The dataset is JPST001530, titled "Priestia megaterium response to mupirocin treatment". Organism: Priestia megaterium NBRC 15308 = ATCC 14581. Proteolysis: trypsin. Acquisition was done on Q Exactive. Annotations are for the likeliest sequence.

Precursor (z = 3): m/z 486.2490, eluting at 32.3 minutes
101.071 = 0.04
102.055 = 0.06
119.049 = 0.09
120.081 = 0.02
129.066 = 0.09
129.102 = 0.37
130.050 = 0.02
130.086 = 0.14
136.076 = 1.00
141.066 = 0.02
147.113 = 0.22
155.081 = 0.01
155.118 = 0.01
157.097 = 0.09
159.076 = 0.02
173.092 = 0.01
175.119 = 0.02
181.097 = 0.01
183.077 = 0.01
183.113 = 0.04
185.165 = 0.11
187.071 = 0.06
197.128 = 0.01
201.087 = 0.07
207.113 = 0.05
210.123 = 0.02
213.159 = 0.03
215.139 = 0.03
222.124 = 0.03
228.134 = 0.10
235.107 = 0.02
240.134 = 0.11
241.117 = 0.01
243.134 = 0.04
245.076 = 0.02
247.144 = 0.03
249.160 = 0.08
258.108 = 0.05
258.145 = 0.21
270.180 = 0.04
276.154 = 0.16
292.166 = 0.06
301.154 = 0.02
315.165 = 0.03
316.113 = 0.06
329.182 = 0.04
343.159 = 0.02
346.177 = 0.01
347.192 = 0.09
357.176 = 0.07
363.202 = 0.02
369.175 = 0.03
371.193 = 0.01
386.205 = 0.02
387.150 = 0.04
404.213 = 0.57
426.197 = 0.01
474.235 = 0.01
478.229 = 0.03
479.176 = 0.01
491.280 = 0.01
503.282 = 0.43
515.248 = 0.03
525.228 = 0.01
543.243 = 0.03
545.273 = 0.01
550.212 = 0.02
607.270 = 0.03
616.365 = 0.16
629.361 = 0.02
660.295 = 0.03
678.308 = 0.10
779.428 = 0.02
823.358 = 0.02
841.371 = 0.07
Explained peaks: y1 +K = 147.113; y2 +E = 276.154; y3 +A = 347.192; y4 +G = 404.213; y5 +V = 503.282; y6 +L = 616.365; y7 +Y = 779.428; b2 +YK = 292.166; b3 +A = 363.202; b4 +D = 478.229; b5 +E = 607.270; b6 +A = 678.308; b7 +Y = 841.371; y1-H2O = 129.102; y1-NH3 = 130.086; y2-H2O = 258.145; y3-H2O = 329.182; y4-H2O = 386.205; b3-NH3 = 346.177; b6-H2O = 660.295; b7-H2O = 823.358; int(GA-CO) = 101.071; int(GA) = 129.066; int(VG) = 157.097; int(AD-CO) = 159.076; int(EA-CO) = 173.092; int(EA-H2O) = 183.077; int(LV-CO) = 185.165; int(AD) = 187.071; int(EA) = 201.087; int(AY-CO) = 207.113; int(LV) = 213.159; int(VGA) = 228.134; int(AY) = 235.107; int(DE) = 245.076; int(GAE) = 258.108; int(LVG) = 270.180; int(KAD) = 315.165; int(ADE) = 316.113; int(VGAE) = 357.176; int(ADEA) = 387.150; int(DEAY) = 479.176; E immonium = 102.055; Y immonium = 136.076
Proposed sequence: YKADEAYLVGAEK
Confidence: secure
Other possibilities: n/a
PTMs: none
Calculated mass: 1455.7246 Da
Cleavages seen: 11 of 12
Organism: Priestia megaterium
Neutral mass: 1455.725 Da